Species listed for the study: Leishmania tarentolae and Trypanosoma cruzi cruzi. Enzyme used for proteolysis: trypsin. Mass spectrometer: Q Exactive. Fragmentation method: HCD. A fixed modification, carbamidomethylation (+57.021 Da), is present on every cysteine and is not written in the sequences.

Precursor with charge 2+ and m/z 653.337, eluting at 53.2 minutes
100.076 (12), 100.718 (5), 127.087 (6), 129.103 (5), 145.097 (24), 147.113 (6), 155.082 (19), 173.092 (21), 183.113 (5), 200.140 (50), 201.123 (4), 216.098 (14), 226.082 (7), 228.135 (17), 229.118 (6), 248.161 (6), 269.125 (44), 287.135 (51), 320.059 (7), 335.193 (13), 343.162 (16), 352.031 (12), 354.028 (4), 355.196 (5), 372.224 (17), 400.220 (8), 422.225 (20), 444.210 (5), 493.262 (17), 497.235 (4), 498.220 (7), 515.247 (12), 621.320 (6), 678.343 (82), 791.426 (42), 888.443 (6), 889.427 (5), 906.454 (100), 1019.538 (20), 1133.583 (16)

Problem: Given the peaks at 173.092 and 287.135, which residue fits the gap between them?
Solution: The step is 114.043; asparagine (N) has residue mass 114.043 and matches it.

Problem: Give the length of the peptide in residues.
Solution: A total of 13 residues.

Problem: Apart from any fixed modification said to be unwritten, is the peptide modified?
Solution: No, none.

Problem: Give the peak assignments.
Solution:
- y1, 147.113
- y2, 248.161
- y3, 335.193
- y4, 422.225
- y5, 493.262
- y6, 621.320
- y7, 678.343
- y8, 791.426
- y9, 906.454
- y10, 1019.538
- y11, 1133.583
- b2, 173.092
- b3, 287.135
- b4, 400.220
- b5, 515.247
- y1-H2O, 129.103
- y9-H2O, 888.443
- y9-NH3, 889.427
- b2-H2O, 155.082
- b3-H2O, 269.125
- b5-H2O, 497.235
- b5-NH3, 498.220
- a2, 145.097
- a4, 372.224
- int NI-CO, 200.140
- int ID-CO, 201.123
- int TN, 216.098
- int NI, 228.135
- int ID, 229.118
- int NID, 343.162
- int TNID, 444.210

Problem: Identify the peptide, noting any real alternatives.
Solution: ATNIDIGQASSTK
Estimated probability: 99%